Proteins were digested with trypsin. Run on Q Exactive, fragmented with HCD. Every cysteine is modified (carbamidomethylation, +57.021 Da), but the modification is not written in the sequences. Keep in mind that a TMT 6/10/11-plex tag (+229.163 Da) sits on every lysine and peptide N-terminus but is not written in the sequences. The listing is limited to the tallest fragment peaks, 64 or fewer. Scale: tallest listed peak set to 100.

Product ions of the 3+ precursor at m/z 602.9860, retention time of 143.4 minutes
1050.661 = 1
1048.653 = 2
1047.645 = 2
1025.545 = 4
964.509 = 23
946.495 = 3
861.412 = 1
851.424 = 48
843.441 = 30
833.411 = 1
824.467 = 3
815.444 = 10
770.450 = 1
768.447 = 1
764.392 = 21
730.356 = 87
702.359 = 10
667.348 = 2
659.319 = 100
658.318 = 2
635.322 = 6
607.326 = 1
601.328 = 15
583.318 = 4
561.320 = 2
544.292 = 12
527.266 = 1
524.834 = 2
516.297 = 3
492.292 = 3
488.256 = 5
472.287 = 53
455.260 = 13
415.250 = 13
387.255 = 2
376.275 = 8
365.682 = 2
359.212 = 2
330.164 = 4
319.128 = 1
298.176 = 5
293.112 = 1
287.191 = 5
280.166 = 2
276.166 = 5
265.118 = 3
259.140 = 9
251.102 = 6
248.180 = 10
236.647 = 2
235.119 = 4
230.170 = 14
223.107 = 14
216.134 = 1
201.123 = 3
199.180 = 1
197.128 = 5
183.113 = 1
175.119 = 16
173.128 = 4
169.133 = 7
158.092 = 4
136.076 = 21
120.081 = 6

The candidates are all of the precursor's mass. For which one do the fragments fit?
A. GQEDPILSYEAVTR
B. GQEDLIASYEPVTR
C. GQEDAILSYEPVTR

C
Matches among the b and y ions: 6 for A, 11 for B and 14 for C.

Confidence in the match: 99%
Peak identities: immonium Y 136.08, y1-NH3 158.09, int(PV-CO) 169.13, int(LS-CO) 173.13, y1 175.12, int(LS-H2O) 183.11, int(PV) 197.13, int(LS) 201.12, int(SY-CO) 223.11, intact tag 230.17, y4++ 236.65, int(SY) 251.10, y2-NH3 259.14, int(YE-CO) 265.12, y2 276.17, int(PVT-H2O) 280.17, b1 287.19, int(YE) 293.11, int(PVT) 298.18, a2 387.26, b2 415.25, y4-NH3 455.26, y4 472.29, a3 516.30, b3-NH3 527.27, b3 544.29, y5-H2O 583.32, y5 601.33, b4 659.32, a5 702.36, b5 730.36, y6 764.39, a6 815.44, y7-H2O 833.41, b6 843.44, y7 851.42, y8-H2O 946.50, y8 964.51, b8-H2O 1025.55